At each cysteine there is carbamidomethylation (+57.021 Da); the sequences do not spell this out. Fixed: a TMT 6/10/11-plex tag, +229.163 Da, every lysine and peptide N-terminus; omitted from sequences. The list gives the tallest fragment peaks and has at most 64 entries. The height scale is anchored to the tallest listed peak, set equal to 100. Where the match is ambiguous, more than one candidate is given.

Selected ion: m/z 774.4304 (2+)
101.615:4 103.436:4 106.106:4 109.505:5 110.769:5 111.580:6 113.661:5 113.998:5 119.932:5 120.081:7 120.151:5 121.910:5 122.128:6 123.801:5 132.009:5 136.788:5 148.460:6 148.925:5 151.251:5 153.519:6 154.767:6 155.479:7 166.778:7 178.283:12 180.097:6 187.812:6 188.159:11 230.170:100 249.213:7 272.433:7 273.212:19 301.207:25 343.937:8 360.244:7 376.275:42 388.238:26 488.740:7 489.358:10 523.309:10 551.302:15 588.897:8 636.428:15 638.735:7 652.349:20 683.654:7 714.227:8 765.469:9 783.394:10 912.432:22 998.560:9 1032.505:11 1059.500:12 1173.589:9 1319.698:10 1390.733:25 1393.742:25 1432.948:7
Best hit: ASYTMEFLK
Reliability: 99%
PTMs: only the fixed ones; Formula: C66[13C]8H116N12[15N]2O19S; Precursor error: -0.5 ppm; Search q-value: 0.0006
Fragment ions: tag ion at 230.170, y(1) at 376.275, b(2) at 388.238, b(1) at 301.207, b(6) at 912.432, b(4) at 652.349, a(1) at 273.212, b(3) at 551.302, y(3) at 636.428, b(7) at 1059.500, y(2) at 489.358, a(3) at 523.309, b(5) at 783.394, y(4) at 765.469, a(2) at 360.244, imm. F at 120.081

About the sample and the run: Enzyme used for proteolysis: trypsin. Tandem mass spectra were obtained on Orbitrap Fusion Lumos.